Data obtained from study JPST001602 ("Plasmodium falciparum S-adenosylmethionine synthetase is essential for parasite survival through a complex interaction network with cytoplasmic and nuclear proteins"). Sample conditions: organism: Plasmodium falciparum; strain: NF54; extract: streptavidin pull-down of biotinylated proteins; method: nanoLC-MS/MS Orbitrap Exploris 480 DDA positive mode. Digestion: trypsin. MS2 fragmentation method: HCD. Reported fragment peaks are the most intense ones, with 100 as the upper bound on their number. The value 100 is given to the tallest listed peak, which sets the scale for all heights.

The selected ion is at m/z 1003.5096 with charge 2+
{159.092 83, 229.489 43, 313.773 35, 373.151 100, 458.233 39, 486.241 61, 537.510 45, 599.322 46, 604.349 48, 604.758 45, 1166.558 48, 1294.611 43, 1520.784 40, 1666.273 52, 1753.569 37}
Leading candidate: EGWILIQDFANDGTLWK (probable, 90%)
Modified residues: none | Elemental formula: C94H136N22O27 | Theoretical neutral mass: 2004.9945 Da | Precursor mass error: +5.0 ppm | Intensity explained: 61% | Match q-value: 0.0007 | Measured neutral mass: 2005.005 Da | Order not fixed by the main ion series: E1-W3, D8-D12, G13-K17
Fragment assignments:
ion	m/z
imm W	159.092
b3	373.151
b4	486.241
b5	599.322
y5	604.349
y10	1166.558
y11	1294.611
y13	1520.784